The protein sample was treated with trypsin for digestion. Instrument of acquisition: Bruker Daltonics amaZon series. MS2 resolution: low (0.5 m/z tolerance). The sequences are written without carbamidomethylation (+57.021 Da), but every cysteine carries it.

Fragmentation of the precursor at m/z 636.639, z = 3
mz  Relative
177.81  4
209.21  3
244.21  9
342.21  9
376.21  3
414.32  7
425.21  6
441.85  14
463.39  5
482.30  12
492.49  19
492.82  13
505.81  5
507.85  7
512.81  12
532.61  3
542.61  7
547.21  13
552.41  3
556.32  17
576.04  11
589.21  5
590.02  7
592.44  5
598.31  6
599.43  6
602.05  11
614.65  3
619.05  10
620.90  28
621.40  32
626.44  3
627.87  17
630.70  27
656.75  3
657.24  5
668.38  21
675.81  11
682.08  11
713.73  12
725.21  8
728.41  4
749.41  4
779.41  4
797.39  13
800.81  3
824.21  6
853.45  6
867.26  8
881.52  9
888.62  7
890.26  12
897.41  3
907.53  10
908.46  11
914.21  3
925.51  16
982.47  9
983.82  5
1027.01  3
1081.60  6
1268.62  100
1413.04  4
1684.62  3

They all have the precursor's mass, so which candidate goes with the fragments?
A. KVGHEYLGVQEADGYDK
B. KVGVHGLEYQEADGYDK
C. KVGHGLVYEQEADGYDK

A, sequence KVGHEYLGVQEADGYDK. Ion matches (b and y): 18 for A, 15 for B and 16 for C.

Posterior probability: 0.99
What each peak is: 244.21: y2-H2O, 425.21: y3, 463.39: y8++, 482.30: y4, 492.49: b9++, 512.81: y9++, 547.21: b10-H2O++, 556.32: b10++, 620.90: b11++, 630.70: prec-H2O+++, 656.75: b12++, 668.38: y6, 713.73: b13++, 779.41: y7-H2O, 797.39: y7, 824.21: b15++, 881.52: b16++ or y16-H2O++, 890.26: y16++, 907.53: y8-H2O, 908.46: y8-NH3, 925.51: y8, 983.82: b9, 1081.60: y10